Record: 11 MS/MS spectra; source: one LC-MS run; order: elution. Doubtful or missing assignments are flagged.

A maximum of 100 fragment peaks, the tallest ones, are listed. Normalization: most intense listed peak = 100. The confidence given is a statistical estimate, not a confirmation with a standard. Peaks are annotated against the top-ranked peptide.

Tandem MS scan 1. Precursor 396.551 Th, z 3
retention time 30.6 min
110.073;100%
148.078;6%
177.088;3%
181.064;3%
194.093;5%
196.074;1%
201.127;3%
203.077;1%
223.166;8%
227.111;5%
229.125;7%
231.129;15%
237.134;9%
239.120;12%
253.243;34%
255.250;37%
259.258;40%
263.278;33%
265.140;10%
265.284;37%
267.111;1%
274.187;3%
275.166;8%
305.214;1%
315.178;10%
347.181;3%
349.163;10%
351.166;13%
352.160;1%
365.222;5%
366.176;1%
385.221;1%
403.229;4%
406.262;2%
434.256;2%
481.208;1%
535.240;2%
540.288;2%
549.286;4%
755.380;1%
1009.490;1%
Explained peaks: 110.073 is imm(H), 549.286 is b2, 403.229 is y3, 274.187 is y2, 540.288 is y4, 406.262 is a1, 434.256 is b1, 366.176 is int(VHE), 385.221 is y3-H2O, 305.214 is whole tag, 352.160 is int(DVH)
Suggested sequence: [TMTpro]-EDVHEVR (55%)

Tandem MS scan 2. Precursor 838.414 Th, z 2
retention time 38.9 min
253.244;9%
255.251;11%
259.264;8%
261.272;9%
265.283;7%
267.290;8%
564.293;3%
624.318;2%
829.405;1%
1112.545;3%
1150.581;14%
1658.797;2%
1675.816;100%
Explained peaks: 1675.816 is prec, 564.293 is b3, 1112.545 is y10, 624.318 is b9++, 829.405 is prec-H2O++
Suggested sequence: [TMTpro]-GSDPSTNQRPPSE (60%)

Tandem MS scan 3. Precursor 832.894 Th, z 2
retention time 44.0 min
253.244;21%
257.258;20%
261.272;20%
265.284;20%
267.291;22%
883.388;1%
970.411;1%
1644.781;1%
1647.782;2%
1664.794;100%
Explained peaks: 1664.794 is prec, 970.411 is b6, 883.388 is b5
Suggested sequence: [TMTpro]-SDDTC[Carbamidomethyl]SDEK[TMTpro] (65%)

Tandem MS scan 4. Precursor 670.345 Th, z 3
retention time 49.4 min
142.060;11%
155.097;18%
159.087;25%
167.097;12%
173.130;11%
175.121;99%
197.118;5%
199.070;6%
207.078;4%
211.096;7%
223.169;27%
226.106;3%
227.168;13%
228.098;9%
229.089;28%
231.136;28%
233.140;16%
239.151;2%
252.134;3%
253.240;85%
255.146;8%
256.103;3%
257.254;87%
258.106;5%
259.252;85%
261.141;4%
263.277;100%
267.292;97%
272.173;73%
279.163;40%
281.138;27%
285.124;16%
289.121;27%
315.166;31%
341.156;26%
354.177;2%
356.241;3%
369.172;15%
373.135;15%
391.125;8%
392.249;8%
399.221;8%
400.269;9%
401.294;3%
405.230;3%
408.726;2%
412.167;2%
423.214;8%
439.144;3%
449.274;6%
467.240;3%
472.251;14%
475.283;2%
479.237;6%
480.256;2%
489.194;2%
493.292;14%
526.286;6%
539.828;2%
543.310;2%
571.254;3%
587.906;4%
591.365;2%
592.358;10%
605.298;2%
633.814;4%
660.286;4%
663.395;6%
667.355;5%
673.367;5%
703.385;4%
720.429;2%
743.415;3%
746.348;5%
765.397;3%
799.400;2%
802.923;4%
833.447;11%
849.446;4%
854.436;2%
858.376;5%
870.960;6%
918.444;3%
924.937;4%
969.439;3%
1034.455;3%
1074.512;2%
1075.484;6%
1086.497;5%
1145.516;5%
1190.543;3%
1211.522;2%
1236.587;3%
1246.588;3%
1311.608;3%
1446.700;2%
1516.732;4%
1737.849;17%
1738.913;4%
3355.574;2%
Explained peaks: 175.121 is y1, 272.173 is y2, 1737.849 is b15, 493.292 is b2, 592.358 is b3, 255.146 is y2-NH3, 392.249 is b1, 663.395 is b4, 1516.732 is y15, 802.923 is b14-H2O++, 743.415 is y6, 720.429 is b5, 475.283 is b2-H2O, 543.310 is y4
Suggested sequence: [TMTpro]-STVAGESGSADTVRDPR (99%)
Monoisotopic mass: 2008.0146 Da
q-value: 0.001
Peptide ends: one end was not made by the enzyme

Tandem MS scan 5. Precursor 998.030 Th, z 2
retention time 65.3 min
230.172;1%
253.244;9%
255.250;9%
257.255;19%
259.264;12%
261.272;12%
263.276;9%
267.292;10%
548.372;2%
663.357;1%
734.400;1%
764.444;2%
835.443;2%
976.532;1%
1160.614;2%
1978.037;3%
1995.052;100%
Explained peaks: 1995.052 is prec, 548.372 is y2, 835.443 is b6, 1160.614 is y8, 764.444 is y4, 734.400 is b5, 663.357 is b4, 976.532 is y6
Suggested sequence: [TMTpro]-GETAATPSPDSEPK[TMTpro] (90%)
Monoisotopic mass: 1994.0453 Da
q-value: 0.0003
Peptide ends: one end was not made by the enzyme

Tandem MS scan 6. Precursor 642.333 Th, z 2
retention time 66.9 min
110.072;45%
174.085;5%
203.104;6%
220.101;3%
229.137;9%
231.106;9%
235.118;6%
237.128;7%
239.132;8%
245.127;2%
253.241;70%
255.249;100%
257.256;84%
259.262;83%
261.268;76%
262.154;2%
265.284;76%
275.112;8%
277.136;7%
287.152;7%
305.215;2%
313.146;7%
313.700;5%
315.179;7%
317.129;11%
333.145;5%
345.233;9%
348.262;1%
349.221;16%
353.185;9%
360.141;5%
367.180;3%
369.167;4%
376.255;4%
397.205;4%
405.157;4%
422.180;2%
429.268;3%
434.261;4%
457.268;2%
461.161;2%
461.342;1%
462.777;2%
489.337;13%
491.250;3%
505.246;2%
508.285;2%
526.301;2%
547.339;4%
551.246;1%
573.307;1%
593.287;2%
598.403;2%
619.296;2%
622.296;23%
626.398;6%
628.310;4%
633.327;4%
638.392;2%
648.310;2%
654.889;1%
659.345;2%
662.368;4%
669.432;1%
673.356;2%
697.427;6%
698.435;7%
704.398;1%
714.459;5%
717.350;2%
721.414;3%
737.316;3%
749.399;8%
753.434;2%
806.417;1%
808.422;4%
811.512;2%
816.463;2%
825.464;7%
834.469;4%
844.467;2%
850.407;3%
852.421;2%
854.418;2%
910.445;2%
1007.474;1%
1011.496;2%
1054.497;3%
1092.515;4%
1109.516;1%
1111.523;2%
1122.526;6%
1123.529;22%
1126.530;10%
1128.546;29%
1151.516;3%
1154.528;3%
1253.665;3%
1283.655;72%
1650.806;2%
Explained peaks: 1283.655 is prec, 622.296 is y5, 749.399 is b4, 662.368 is b3, 633.327 is prec-H2O++, 369.167 is y6++, 434.261 is b1, 405.157 is y3-NH3, 547.339 is b2, 850.407 is y7, 737.316 is y6, 305.215 is whole tag, 262.154 is y2, 844.467 is b5-H2O, 422.180 is y3, 245.127 is y2-NH3
Suggested sequence: [TMTpro]-EIDSIC[Carbamidomethyl]SR (65%)

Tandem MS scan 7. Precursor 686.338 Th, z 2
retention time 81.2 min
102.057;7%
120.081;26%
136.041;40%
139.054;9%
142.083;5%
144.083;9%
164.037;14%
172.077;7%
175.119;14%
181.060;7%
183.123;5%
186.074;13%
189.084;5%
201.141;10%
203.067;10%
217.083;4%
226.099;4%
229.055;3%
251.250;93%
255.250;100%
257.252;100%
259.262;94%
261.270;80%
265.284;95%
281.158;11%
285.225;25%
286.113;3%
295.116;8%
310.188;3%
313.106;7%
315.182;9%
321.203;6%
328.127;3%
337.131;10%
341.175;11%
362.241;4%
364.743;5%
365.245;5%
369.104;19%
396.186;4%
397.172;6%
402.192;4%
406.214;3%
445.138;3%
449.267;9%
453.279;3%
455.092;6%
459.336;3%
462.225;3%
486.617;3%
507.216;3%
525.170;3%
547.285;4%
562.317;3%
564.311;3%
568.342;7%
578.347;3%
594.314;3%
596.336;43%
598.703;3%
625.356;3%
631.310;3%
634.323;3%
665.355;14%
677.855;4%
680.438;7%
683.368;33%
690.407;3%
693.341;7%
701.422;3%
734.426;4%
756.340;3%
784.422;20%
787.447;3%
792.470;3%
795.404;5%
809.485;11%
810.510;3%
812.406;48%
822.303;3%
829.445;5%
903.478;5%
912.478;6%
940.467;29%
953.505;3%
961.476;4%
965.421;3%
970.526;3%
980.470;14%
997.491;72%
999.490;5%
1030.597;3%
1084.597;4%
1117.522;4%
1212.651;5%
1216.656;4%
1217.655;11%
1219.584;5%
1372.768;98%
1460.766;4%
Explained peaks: 997.491 is b7, 812.406 is b5, 596.336 is b3, 683.368 is b4, 940.467 is b6, 120.081 is imm(F), 980.470 is b7-NH3, 665.355 is b4-H2O, 449.267 is b2, 568.342 is a3, 912.478 is a6
Suggested sequence: [TMTpro]-GSFSEQGINE (98%)
Monoisotopic mass: 1370.6639 Da
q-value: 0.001
Peptide ends: one end was not made by the enzyme

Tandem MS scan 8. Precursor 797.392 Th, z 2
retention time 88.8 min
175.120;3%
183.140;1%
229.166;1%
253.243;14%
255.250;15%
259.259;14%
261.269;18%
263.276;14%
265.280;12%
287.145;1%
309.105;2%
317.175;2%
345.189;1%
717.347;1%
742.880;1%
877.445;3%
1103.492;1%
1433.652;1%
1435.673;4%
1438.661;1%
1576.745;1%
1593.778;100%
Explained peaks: 1593.778 is prec, 877.445 is b5, 175.120 is y1, 1103.492 is y10, 717.347 is y6
Suggested sequence: [TMTpro]-WEAADLGNEER (80%)

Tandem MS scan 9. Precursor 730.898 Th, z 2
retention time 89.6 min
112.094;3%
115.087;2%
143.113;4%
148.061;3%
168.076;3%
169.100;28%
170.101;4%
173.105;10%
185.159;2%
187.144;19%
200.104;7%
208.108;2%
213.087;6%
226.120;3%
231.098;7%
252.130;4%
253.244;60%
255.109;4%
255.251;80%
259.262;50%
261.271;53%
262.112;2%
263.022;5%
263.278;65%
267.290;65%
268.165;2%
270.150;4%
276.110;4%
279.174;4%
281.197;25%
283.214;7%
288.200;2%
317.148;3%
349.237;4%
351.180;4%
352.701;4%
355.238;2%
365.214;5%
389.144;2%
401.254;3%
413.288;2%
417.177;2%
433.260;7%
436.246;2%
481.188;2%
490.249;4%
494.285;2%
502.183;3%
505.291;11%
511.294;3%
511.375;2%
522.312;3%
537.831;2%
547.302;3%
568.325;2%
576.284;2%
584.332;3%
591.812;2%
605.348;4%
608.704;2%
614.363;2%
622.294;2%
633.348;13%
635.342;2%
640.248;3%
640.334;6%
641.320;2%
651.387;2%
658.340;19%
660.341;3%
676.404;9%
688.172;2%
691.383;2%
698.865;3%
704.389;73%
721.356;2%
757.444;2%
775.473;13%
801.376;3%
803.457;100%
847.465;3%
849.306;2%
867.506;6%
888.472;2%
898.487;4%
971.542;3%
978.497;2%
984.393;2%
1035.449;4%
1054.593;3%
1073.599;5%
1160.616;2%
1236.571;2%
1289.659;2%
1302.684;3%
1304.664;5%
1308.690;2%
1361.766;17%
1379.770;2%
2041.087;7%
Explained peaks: 803.457 is b5, 704.389 is b4, 658.340 is y6, 633.348 is b3, 505.291 is b2, 640.334 is y6-H2O, 605.348 is a3, 490.249 is y4, 1054.593 is b8-H2O, 148.061 is y1, 971.542 is b7, 268.165 is int(AVP), 641.320 is y6-NH3
Suggested sequence: [TMTpro]-EAQAVPATLQE (95%)
Monoisotopic mass: 1459.7843 Da
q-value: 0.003
Peptide ends: one end was not made by the enzyme

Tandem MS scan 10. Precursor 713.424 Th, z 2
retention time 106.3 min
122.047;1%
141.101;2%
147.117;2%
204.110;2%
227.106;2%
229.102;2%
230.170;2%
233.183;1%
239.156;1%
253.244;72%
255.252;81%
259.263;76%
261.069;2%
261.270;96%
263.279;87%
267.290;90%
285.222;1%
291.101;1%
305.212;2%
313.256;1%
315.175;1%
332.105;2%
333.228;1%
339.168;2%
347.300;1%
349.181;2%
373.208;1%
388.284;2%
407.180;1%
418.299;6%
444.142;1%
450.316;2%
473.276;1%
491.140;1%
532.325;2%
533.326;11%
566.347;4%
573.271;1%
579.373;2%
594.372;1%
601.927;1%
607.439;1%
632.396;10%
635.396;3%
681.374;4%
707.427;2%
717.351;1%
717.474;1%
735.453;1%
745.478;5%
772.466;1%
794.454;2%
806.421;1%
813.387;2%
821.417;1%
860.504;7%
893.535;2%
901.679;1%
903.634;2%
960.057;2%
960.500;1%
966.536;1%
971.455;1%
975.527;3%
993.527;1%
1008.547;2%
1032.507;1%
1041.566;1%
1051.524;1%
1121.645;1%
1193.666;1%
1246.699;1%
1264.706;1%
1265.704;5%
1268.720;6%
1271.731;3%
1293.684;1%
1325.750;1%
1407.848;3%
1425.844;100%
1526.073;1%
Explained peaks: 1425.844 is prec, 533.326 is b2, 632.396 is b3, 860.504 is b5, 418.299 is b1, 745.478 is b4, 566.347 is y2, 681.374 is y3, 975.527 is b6, 893.535 is y5, 1008.547 is y6, 305.212 is whole tag, 794.454 is y4
Suggested sequence: [TMTpro]-LDVIDDK[TMTpro] (80%)

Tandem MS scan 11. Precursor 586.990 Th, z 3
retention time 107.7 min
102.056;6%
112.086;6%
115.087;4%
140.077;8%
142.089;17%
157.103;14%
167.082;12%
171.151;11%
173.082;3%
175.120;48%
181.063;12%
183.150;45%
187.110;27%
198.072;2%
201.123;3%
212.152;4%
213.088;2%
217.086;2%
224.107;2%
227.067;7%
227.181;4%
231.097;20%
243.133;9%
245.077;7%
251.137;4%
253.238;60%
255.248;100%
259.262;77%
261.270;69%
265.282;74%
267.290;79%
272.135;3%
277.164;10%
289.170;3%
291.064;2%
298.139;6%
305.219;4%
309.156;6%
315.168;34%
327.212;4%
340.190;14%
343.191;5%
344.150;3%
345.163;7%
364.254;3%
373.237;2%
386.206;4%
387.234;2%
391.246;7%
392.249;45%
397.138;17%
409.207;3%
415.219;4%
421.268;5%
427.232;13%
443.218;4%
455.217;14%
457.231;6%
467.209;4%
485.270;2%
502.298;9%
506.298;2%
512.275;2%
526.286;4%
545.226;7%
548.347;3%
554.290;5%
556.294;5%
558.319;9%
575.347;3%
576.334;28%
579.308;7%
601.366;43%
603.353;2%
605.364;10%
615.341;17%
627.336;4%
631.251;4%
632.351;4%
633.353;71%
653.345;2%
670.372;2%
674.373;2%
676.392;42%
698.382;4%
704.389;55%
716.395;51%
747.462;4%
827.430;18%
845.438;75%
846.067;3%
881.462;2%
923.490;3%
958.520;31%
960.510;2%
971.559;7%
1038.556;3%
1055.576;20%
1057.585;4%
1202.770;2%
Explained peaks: 845.438 is y7, 633.353 is b4, 704.389 is b5, 716.395 is y6, 175.120 is y1, 392.249 is b1, 601.366 is y5, 676.392 is a5, 958.520 is y8, 576.334 is b3, 1055.576 is y9, 827.430 is y7-H2O, 615.341 is b4-H2O, 340.190 is int(PLE), 455.217 is int(PLED), 502.298 is y4, 558.319 is b3-H2O, 457.231 is int(LEDV), 112.086 is imm(R-NH3), 102.056 is imm(E), 443.218 is int(EDVV), 386.206 is y3-NH3, 698.382 is y6-H2O, 1038.556 is y9-NH3, 364.254 is a1, 548.347 is a3, 272.135 is y2-H2O, 485.270 is y4-NH3
Suggested sequence: [TMTpro]-SPSGAPLEDVVIDR (99%)
Monoisotopic mass: 1757.9484 Da
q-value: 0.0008
Peptide ends: one end was not made by the enzyme

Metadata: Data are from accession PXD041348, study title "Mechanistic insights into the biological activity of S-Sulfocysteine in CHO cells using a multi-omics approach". The sample comes from Cricetulus griseus. Enzymatic digestion was performed using trypsin. Recorded on timsTOF Pro.